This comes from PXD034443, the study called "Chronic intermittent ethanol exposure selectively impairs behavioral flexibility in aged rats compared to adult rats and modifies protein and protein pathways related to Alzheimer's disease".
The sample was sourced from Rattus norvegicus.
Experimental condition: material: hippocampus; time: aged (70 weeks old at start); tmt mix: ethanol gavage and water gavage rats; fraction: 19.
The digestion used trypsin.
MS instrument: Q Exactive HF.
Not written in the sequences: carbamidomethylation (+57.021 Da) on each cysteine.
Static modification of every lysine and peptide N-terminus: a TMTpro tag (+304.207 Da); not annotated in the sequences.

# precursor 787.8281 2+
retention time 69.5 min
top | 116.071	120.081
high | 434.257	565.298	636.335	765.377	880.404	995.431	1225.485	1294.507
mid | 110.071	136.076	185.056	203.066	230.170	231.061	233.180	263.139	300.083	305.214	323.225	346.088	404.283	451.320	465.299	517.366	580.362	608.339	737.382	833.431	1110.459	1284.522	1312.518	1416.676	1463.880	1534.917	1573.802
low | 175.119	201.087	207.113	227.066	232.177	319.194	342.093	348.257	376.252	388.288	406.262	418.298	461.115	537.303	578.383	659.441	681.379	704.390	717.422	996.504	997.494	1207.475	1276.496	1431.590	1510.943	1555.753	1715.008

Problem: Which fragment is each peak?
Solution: y1 +P at 116.071 | y2 +F at 263.139 | b1 +E at 434.257 | b2 +M at 565.298 | b3 +A at 636.335 | b4 +E at 765.377 | b5 +D at 880.404 | b6 +D at 995.431 | b7 +D at 1110.459 | b8 +D at 1225.485 | b9 +S at 1312.518 | b8-H2O at 1207.475 | b9-H2O at 1294.507 | a1 at 406.262 | a2 at 537.303 | a3 at 608.339 | a4 at 737.382 | a9 at 1284.522 | internal DS-H2O at 185.056 | internal AE at 201.087 | internal DS at 203.066 | internal DD at 231.061 | internal DDD at 346.088 | internal DDDD at 461.115 | F immonium at 120.081 | intact tag at 305.214

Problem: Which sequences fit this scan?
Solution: EMAEDDDDSFP
ID confidence: almost certain

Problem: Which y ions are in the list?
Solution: y1 and y2.